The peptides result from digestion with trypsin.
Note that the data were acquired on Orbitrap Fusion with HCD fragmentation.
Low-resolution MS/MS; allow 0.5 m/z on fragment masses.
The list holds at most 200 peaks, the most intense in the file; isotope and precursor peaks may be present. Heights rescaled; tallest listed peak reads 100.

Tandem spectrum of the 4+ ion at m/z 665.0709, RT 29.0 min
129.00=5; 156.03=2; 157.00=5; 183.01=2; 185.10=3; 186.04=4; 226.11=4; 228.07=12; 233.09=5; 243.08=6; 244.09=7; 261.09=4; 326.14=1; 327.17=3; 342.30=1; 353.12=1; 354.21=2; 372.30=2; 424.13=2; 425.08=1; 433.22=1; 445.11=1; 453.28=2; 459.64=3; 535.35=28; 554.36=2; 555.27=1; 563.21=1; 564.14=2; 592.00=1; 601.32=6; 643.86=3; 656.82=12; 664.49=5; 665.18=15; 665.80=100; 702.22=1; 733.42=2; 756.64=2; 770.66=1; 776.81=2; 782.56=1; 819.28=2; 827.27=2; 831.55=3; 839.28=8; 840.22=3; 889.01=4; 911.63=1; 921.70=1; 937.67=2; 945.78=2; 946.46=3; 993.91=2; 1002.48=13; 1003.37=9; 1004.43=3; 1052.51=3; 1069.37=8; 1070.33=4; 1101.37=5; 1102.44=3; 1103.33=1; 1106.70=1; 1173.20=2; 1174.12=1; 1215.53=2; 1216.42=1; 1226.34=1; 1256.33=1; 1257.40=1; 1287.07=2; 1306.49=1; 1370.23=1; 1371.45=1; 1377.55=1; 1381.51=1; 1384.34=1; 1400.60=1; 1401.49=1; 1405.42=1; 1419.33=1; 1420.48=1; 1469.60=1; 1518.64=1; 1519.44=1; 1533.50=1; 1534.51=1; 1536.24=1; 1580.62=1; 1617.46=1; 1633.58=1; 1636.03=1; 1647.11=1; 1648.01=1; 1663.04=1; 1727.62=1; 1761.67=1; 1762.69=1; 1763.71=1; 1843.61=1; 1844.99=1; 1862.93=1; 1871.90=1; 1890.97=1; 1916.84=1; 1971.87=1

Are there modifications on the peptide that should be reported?
No modification to report.

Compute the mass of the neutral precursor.
The expression (m/z − 1.00728) × 4 evaluates to 2656.254 Da.

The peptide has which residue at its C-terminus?
Lysine [K].

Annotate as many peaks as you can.
m/z 1002.48: y_16(2+)
m/z 244.09: y_2
m/z 129.00: y_1-H2O
m/z 889.01: y_14(2+)
m/z 226.11: y_2-H2O
m/z 643.86: y_10(2+)
m/z 185.10: b_2
m/z 831.55: y_13(2+)
m/z 354.21: y_3-H2O
m/z 819.28: y_21-H2O(3+)
m/z 453.28: y_4-H2O
m/z 564.14: b_11(2+)
m/z 1173.20: y_20(2+)
m/z 372.30: y_3
m/z 782.56: y_20(3+)
m/z 353.12: b_4-NH3
m/z 342.30: a_4

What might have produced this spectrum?
LAQGGQVNLDMEDHRDEDYVKPK [0.99]

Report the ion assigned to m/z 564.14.
Ion: b_11(2+). m/z: 564.14. Corresponds to the first 11 residues (LAQGGQVNLDM), charge 2+.

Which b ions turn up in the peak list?
b2 and b11.

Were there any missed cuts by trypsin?
1 in total, after R15.

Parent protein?
NSFL1 cofactor p47 (nsfl1c.L, Q7ZYT4), residues 225 to 247 (other genes whose proteins hold it: 1).